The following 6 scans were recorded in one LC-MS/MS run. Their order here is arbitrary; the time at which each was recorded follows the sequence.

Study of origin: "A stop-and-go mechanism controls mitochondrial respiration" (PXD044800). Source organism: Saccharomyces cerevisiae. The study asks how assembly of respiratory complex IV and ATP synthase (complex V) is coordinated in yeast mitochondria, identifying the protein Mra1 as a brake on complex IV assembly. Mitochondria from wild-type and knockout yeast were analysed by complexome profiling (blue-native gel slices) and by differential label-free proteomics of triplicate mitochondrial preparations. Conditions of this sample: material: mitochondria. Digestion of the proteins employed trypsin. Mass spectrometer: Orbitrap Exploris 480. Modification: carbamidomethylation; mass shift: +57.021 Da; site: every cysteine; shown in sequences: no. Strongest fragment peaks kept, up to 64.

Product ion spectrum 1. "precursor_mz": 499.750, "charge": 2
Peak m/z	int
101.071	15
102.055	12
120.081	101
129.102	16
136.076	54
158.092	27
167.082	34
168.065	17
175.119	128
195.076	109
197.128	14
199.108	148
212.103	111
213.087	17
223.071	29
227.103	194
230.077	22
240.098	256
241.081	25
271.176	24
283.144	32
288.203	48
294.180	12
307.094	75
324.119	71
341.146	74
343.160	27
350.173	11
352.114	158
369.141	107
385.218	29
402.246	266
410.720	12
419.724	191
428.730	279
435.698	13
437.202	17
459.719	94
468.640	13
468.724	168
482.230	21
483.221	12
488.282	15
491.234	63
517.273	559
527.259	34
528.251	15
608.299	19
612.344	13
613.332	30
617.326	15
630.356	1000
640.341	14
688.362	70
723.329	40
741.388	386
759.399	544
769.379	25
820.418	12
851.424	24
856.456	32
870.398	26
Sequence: [Formyl]-NPEIDNLR
Confidence: 0.85
What each peak is:
mz,ion
175.119,y1+
288.203,y2+
402.246,y3+
517.273,y4+
630.356,y5+
759.399,y6+
856.456,y7+
428.730,y7++
240.098,b2+
369.141,b3+
158.092,y1-NH3+
271.176,y2-NH3+
385.218,y3-NH3+
612.344,y5-H2O+
613.332,y5-NH3+
741.388,y6-H2O+
419.724,y7-H2O++
223.071,b2-NH3+
352.114,b3-NH3+
212.103,a2+
341.146,a3+
491.234,parent-NH3++
199.108,internal PE-CO
227.103,internal PE
230.077,internal DN
343.160,internal IDN
102.055,immonium E
RT (min): 79.1

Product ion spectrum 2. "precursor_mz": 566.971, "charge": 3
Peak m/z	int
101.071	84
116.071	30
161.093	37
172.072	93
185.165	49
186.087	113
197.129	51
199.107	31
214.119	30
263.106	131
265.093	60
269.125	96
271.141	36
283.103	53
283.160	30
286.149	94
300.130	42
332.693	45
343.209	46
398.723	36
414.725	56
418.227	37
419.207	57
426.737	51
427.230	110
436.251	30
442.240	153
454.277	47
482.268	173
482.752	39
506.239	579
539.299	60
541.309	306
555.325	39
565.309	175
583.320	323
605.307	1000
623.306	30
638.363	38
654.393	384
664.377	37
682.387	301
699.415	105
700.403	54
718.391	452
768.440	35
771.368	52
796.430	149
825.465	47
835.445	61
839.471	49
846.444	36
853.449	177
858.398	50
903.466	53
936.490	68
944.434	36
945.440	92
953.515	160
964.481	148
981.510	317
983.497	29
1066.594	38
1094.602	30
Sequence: ERPVTVNGQIVSRPM[Oxidation]
Confidence: 0.98
What each peak is:
mz,ion
263.106,y2+
419.207,y3+
506.239,y4+
605.307,y5+
718.391,y6+
846.444,y7+
903.466,y8+
286.149,b2+
482.268,b4+
583.320,b5+
682.387,b6+
796.430,b7+
398.723,b7++
853.449,b8+
427.230,b8++
981.510,b9+
1094.602,b10+
199.107,y2-CH4SO+
442.240,y4-CH4SO+
541.309,y5-CH4SO+
414.725,y7-H2O++
839.471,y8-CH4SO+
269.125,b2-NH3+
565.309,b5-H2O+
283.160,b5-H2O++
664.377,b6-H2O+
332.693,b6-H2O++
835.445,b8-H2O+
418.227,b8-H2O++
964.481,b9-NH3+
454.277,a4+
555.325,a5+
654.393,a6+
768.440,a7+
953.515,a9+
1066.594,a10+
172.072,internal NG
186.087,internal GQ
197.129,internal PV
214.119,internal VN
271.141,internal VNG
300.130,internal NGQ
343.209,internal VSR
101.071,immonium Q
RT (min): 62.9

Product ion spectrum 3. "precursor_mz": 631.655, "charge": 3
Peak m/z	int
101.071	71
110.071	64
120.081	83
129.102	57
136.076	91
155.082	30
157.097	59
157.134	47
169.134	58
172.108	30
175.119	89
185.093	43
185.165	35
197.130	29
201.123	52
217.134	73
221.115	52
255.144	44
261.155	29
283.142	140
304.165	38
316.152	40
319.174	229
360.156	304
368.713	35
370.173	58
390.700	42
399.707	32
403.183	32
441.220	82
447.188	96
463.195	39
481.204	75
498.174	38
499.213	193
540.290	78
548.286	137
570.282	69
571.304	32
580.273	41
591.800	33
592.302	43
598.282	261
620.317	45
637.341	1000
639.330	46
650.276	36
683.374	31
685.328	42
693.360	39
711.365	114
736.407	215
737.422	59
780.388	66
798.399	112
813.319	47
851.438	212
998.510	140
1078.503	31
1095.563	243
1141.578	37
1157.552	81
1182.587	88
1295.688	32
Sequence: PGQSEVISPFDVPVHER
Confidence: 0.99
What each peak is:
mz,ion
175.119,y1+
304.165,y2+
441.220,y3+
221.115,y3++
540.290,y4+
637.341,y5+
319.174,y5++
736.407,y6+
368.713,y6++
851.438,y7+
998.510,y8+
1095.563,y9+
548.286,y9++
1182.587,y10+
591.800,y10++
1295.688,y11+
155.082,b2+
283.142,b3+
370.173,b4+
499.213,b5+
598.282,b6+
711.365,b7+
798.399,b8+
1157.552,b11+
620.317,y5-NH3+
639.330,y11-H2O++
481.204,b5-H2O+
580.273,b6-H2O+
693.360,b7-H2O+
780.388,b8-H2O+
255.144,a3+
683.374,a7+
157.097,internal SP-CO
169.134,internal VP-CO
185.093,internal SP
197.130,internal VP
201.123,internal IS
316.152,internal SEV
360.156,internal PFD
447.188,internal SPFD
101.071,immonium Q
110.071,immonium H
120.081,immonium F
592.302,y10++ isotope
RT (min): 98.9

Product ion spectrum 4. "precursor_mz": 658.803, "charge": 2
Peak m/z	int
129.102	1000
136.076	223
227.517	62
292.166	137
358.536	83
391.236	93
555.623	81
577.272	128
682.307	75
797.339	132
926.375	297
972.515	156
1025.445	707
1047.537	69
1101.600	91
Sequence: YKVEN[Deamidated]EDQYK
Confidence: 0.90
Could also be: YKVENEDQ[Deamidated]YK, probability 0.10
The site of the modification is ambiguous.
What each peak is for the leading candidate:
mz,ion
682.307,y5+
797.339,y6+
926.375,y7+
1025.445,y8+
577.272,y9++
292.166,b2+
391.236,b3+
129.102,y1-H2O+
136.076,immonium Y
RT (min): 49.0

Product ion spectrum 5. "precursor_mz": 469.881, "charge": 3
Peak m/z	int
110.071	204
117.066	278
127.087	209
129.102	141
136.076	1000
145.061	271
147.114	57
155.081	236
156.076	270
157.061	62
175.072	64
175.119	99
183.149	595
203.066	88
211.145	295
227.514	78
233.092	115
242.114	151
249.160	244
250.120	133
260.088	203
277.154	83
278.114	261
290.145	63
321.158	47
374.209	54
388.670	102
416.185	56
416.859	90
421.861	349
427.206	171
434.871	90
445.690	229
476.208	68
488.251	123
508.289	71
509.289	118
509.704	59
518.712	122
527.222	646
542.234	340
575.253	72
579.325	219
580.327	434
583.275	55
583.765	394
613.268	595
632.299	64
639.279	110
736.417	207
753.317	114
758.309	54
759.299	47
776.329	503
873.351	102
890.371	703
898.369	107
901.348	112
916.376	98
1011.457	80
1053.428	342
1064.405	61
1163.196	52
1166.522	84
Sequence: SGPLYNYADRDH
Confidence: 0.99
What each peak is:
mz,ion
156.076,y1+
427.206,y3+
542.234,y4+
613.268,y5+
776.329,y6+
388.670,y6++
890.371,y7+
445.690,y7++
1053.428,y8+
527.222,y8++
1166.522,y9+
583.765,y9++
421.861,y10+++
145.061,b2+
242.114,b3+
632.299,b6+
759.299,y6-NH3+
873.351,y7-NH3+
518.712,y8-NH3++
575.253,y9-NH3++
117.066,a2+
127.087,internal GP-CO
155.081,internal GP
183.149,internal PL-CO
211.145,internal PL
249.160,internal LY-CO
250.120,internal YN-CO
277.154,internal LY
278.114,internal YN
374.209,internal PLY
488.251,internal PLYN
110.071,immonium H
136.076,immonium Y
RT (min): 65.1

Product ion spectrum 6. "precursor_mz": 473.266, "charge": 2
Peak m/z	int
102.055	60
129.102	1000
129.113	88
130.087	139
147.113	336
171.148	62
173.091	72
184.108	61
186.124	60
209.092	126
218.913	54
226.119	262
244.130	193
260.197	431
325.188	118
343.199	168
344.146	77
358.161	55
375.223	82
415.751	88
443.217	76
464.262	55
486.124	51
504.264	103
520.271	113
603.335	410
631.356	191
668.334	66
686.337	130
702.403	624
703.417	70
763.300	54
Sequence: DKVVEDLK
Confidence: 0.99
What each peak is:
mz,ion
147.113,y1+
260.197,y2+
375.223,y3+
504.264,y4+
603.335,y5+
702.403,y6+
415.751,y7++
244.130,b2+
343.199,b3+
686.337,b6+
129.102,y1-H2O+
130.087,y1-NH3+
226.119,b2-H2O+
325.188,b3-H2O+
668.334,b6-H2O+
464.262,parent-H2O++
344.146,internal VED
358.161,internal EDL
443.217,internal VVED
102.055,immonium E
RT (min): 43.3